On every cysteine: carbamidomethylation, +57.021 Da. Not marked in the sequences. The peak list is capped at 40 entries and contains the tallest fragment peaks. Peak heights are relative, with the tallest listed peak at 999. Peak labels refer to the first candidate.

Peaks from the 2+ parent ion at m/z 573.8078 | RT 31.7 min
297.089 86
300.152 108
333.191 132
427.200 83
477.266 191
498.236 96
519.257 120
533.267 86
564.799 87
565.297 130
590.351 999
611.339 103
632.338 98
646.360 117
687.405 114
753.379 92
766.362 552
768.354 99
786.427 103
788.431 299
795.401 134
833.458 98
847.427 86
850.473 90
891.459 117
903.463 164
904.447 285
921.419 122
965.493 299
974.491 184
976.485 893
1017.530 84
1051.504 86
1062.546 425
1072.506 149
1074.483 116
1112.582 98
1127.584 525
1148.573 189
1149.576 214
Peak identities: 333.191 -> y2; 519.257 -> y4; 632.338 -> y5; 795.401 -> b8-H2O; 847.427 -> y7; 904.447 -> y8; 1017.530 -> y9
Top hit: QLGNTIADWK selected as M+1
Estimated confidence: fairly high
Modifications: none; Formula: C51H80N14O16; Calculated monoisotopic mass: 1144.5877 Da; Share of listed intensity explained: 12%; Order not fixed by the main ion series: N4-T5, A7-D8, W9-K10

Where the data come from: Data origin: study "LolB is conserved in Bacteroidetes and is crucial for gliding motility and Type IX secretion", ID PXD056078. This one is from Flavobacterium johnsoniae. The proteins underwent trypsin digestion. Spectra from timsTOF Pro.